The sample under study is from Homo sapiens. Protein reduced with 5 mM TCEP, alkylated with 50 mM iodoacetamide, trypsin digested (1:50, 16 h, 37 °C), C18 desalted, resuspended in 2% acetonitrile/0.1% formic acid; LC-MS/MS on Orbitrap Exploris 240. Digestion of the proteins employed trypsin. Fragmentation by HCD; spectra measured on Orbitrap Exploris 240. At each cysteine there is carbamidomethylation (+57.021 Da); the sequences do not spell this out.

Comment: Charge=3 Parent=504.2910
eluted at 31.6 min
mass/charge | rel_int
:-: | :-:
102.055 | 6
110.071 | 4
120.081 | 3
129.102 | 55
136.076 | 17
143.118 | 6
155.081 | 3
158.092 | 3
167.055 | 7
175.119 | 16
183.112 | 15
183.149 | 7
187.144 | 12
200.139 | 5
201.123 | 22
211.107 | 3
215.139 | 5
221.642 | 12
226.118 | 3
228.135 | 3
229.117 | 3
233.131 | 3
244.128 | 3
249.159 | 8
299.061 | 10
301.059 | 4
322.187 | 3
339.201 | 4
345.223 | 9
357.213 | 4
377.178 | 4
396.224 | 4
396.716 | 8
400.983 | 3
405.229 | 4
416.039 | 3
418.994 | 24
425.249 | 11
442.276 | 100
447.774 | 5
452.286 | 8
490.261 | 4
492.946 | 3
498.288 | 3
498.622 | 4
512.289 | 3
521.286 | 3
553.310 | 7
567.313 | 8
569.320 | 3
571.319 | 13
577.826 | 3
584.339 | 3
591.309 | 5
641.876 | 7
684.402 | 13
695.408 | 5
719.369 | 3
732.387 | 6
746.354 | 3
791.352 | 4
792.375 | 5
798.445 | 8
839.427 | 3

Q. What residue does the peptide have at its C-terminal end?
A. Arginine, i.e. R.

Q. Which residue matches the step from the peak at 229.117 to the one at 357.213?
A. The spacing comes out at 128.096. That corresponds to lysine (K), residue mass 128.095.

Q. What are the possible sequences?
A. EVKIDKNLEPGLR [0.99]

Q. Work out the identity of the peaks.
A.
y(4)+ 442.276
a(2)+ 201.123
y(1)+ 175.119
y(6)+ 684.402
y(5)+ 571.319
y(4)++ 221.642
y(4)-NH3+ 425.249
y(3)+ 345.223
b(4)-H2O+ 452.286
b(5)-H2O+ 567.313
y(7)+ 798.445
y(11)++ 641.876
y(5)-H2O+ 553.310
a(1)+ 102.055
b(6)-H2O+ 695.408
internal NL-CO 200.139
b(7)-H2O++ 405.229
b(3)-H2O+ 339.201
b(3)+ 357.213
prec-H2O+++ 13C 498.622
b(2)-H2O+ 211.107
y(10)-NH3++ 569.320
y(1)-NH3+ 158.092
y(10)++ 577.826
prec-H2O+++ 498.288
internal PG 155.081
internal DK 244.128
b(2)+ 229.117
internal NL 228.135
y(9)++ 521.286

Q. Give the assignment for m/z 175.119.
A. The peak at m/z 175.119 is y(1)+: the last residue (R), charge 1+.